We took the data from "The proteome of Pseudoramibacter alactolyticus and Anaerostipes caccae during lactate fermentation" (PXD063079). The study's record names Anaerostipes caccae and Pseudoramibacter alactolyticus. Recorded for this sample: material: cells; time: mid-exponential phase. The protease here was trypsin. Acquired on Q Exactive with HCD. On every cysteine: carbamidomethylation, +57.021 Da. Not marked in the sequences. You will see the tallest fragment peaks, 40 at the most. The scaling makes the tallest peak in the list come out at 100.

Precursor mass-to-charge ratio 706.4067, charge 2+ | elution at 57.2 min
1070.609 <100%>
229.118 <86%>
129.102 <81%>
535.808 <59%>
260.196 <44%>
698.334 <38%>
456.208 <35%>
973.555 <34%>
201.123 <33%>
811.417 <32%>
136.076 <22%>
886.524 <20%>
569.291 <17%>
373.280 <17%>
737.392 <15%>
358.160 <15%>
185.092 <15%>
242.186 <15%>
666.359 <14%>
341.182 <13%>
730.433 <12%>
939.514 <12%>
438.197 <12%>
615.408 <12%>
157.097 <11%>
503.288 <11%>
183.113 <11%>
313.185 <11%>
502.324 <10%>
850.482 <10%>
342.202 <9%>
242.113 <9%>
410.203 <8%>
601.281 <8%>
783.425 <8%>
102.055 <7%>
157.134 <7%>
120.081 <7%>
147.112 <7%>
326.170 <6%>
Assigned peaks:
E immonium: 102.055
int. GV-CO: 129.102
int. GV: 157.097
int. PS: 185.092
a2: 201.123
b2: 229.118
int. PSG: 242.113
y2-H2O: 242.186
y2: 260.196
int. N(deam)LP: 326.170
int. PSGV: 341.182
b3: 342.202
int. DIE: 358.160
y3: 373.280
int. PSGVD: 456.208
y4: 502.324
y10^2: 535.808
int. PSGVDI: 569.291
y5: 615.408
y6: 730.433
y8: 886.524
y9: 973.555
y10: 1070.609
Peptide candidates:
1) LN(deam)LPSGVDIEIKL, 0.98
Modified residues: deamidation on N2
Chemical formula: C64H110N14O21
Mass error: +1.3 ppm
Explained intensity: 74%
Protein: Small ribosomal subunit protein uS10 (rpsJ, E6MHM7)
Residues: 108-120